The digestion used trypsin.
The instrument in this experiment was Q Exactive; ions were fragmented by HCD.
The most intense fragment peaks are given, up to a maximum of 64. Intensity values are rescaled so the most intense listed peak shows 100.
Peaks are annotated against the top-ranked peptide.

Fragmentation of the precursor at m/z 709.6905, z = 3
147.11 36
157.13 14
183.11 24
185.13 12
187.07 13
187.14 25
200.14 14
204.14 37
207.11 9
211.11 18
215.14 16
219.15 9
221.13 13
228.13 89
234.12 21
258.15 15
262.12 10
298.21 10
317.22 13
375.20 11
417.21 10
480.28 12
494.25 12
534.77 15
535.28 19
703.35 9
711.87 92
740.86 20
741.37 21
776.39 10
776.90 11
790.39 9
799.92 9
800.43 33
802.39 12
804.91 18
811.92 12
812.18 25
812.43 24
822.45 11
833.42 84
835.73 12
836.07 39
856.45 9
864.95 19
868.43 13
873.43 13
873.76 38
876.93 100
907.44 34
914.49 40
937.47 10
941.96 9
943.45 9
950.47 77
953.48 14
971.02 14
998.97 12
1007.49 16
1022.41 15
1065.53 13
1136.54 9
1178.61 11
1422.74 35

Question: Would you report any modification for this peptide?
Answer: No modifications to list.

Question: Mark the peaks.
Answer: 147.11 = y1 | 204.14 = y2 | 317.22 = y3 | 480.28 = y4 | 822.45 = y7 | 937.47 = y8 | 1065.53 = y9 | 1178.61 = y10 | 1422.74 = y12 | 711.87 = y12++ | 776.39 = y13++ | 804.91 = y14++ | 833.42 = y15++ | 876.93 = y16++ | 950.47 = y17++ | 1007.49 = y18++ | 228.13 = b2 | 375.20 = b3 | 802.39 = b8 | 703.35 = y12-NH3++ | 868.43 = y16-NH3++ | 941.96 = y17-NH3++ | 998.97 = y18-NH3++ | 211.11 = b2-NH3 | 200.14 = a2 | 187.07 = int GE | 234.12 = int NF-CO | 262.12 = int NF

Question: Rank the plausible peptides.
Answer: INFSGGEPFLQDRGEYLGK 99%

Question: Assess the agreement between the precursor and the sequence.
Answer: The computed m/z is 709.6884; the error is therefore +3.0 ppm.

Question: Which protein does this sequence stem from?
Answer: S-adenosylmethionine-dependent nucleotide dehydratase RSAD2 (Rsad2, Q8CBB9), residues 121 to 139.